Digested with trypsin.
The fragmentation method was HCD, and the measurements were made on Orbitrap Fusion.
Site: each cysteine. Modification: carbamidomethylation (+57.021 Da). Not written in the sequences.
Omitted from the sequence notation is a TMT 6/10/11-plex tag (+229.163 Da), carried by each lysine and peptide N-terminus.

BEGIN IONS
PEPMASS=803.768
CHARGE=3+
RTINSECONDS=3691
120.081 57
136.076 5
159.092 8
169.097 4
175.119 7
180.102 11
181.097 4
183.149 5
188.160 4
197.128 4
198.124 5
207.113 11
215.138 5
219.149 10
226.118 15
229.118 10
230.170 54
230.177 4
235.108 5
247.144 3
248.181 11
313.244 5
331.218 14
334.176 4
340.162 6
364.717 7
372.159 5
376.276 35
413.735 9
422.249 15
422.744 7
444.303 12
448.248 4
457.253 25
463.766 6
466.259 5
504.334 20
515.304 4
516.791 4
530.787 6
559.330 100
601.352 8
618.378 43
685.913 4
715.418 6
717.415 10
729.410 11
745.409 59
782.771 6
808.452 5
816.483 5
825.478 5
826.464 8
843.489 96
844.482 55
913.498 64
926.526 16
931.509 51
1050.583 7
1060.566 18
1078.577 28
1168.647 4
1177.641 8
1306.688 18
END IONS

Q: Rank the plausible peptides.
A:
1. TIDWVSFVEIM[+15.9949]PQNQK | confident

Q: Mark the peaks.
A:
120.081: immonium F
159.092: immonium W
198.124: int. PQ-CO
207.113: int. SF-CO
219.149: int. FV-CO
226.118: int. PQ
229.118: int. ID
230.170: tag ion
235.108: int. SF
247.144: int. FV
331.218: b1+
334.176: int. VSF
340.162: int. PQN
376.276: y1+
413.735: y5-NH3++
422.249: y5++
444.303: b2+
504.334: y2+
559.330: b3+
601.352: y3-NH3+
618.378: y3+
717.415: a4+
729.410: y4-NH3+
745.409: b4+
816.483: a5+
826.464: b5-H2O+
843.489: y5+
844.482: b5+
913.498: b6-H2O+
926.526: y6-CH4SO+
931.509: b6+
1050.583: a7+
1060.566: b7-H2O+
1078.577: b7+
1168.647: y8-CH4SO+
1177.641: b8+
1306.688: b9+

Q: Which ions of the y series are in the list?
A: y1, y2, y3 and y5.

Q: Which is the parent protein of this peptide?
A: ATP synthase peripheral stalk subunit d, mitochondrial (Atp5pd, P31399), residues 10 to 25; it is shared, with other genes numbering 1.

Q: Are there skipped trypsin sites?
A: Count: 0.